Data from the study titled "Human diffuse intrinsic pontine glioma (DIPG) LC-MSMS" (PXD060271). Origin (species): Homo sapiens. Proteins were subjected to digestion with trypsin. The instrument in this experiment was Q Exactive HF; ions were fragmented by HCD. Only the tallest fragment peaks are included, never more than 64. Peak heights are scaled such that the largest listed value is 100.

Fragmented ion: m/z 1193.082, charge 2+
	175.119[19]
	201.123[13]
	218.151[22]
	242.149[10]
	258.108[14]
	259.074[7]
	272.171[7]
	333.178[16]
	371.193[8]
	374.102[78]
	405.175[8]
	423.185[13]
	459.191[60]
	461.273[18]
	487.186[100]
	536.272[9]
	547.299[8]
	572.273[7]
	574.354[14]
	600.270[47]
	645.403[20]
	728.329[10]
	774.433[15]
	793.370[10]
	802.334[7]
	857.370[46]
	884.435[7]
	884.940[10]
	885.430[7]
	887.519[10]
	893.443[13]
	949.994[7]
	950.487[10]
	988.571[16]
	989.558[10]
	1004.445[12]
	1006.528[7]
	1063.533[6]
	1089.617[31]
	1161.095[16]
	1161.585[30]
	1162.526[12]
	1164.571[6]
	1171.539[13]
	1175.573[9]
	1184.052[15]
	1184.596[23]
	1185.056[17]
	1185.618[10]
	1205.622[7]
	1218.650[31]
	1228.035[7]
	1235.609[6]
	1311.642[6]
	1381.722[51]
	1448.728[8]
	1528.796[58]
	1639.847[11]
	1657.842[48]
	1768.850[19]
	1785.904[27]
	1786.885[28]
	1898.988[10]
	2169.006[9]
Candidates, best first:
- (-17.03)-QM(+15.99)DLLQEFYETTLEALKDAK | 0.99
Mods: cyclisation to pyroglutamate on the N-terminus and oxidation on M2
Elemental formula: C106H165N23O37S
Explained intensity: 75%
Backbone bonds with an ion: 17 of 19
Protein: COP9 signalosome complex subunit 2 (COPS2, P61201)
Taxon: Homo sapiens
Order not shown by the fragments: Q1-M2, A19-K20
Fragment annotation: y2-NH3+ = 201.12; y2+ = 218.15; internal-LQ = 242.15; internal-QE = 258.11; b2+ = 259.07; y3+ = 333.18; internal-LQE = 371.19; b3+ = 374.10; internal-QEF = 405.18; b4-CH4SO+ = 423.19; a4+ = 459.19; y4+ = 461.27; b4+ = 487.19; b5-CH4SO+ = 536.27; a5+ = 572.27; y5+ = 574.35; b5+ = 600.27; y6+ = 645.40; b6+ = 728.33; y7+ = 774.43; b7-CH4SO+ = 793.37; b7+ = 857.37; y15-H2O++ = 884.44; y15-NH3++ = 884.94; y8+ = 887.52; y15++ = 893.44; y16++ = 949.99; y9+ = 988.57; b8+ = 1004.45; y17++ = 1006.53; y10+ = 1089.62; y11+ = 1218.65; y12+ = 1381.72; y13+ = 1528.80; y14-H2O+ = 1639.85; y14+ = 1657.84; y15-NH3+ = 1768.85; y15+ = 1785.90; y16+ = 1898.99